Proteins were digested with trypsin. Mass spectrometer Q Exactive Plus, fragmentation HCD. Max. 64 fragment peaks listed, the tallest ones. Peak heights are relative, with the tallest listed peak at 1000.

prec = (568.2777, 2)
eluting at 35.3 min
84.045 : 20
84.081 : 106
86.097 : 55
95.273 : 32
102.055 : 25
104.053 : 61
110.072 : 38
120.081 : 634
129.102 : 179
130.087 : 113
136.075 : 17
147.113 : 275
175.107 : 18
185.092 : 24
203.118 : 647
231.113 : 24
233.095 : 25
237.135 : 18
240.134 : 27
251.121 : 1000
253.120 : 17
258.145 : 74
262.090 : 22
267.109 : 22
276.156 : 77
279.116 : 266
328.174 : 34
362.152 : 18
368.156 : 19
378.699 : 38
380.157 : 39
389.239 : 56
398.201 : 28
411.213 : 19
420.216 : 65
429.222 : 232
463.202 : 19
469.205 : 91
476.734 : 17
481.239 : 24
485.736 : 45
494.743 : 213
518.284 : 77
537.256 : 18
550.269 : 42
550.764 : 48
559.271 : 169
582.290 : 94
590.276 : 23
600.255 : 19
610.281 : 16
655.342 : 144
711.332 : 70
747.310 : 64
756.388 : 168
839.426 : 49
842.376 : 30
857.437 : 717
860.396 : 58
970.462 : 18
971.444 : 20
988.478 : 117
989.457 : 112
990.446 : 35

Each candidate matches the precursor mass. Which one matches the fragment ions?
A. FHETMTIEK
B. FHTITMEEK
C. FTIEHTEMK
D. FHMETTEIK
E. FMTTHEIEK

Candidate E: FMTTHEIEK. Matched b and y fragment ions: 8 for A, 6 for B, 4 for C, 6 for D and 15 for E.

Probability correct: 99%
Peak labels: {"Imm-E-18": 84.045, "Imm-K-17": 84.081, "Imm-L/I": 86.097, "Imm-E": 102.055, "Imm-M": 104.053, "Imm-H": 110.072, "Imm-F": 120.081, "y1-18": 129.102, "y1-17": 130.087, "y1": 147.113, "internal MT": 233.095, "a2": 251.121, "y2-18": 258.145, "internal HE": 267.109, "y2": 276.156, "b2": 279.116, "y5^2": 328.174, "b3-18": 362.152, "internal THE": 368.156, "y6^2": 378.699, "y3": 389.239, "y7-18^2": 420.216, "y7^2": 429.222, "b4-18": 463.202, "internal TTHE": 469.205, "internal THEI": 481.239, "y8-18^2": 485.736, "y8^2": 494.743, "y4": 518.284, "parent-18^2": 559.271, "b5-18": 600.255, "y5": 655.342, "b6": 747.310, "y6": 756.388, "y7-18": 839.426, "y7": 857.437, "b7": 860.396, "y8-18": 970.462, "y8": 988.478}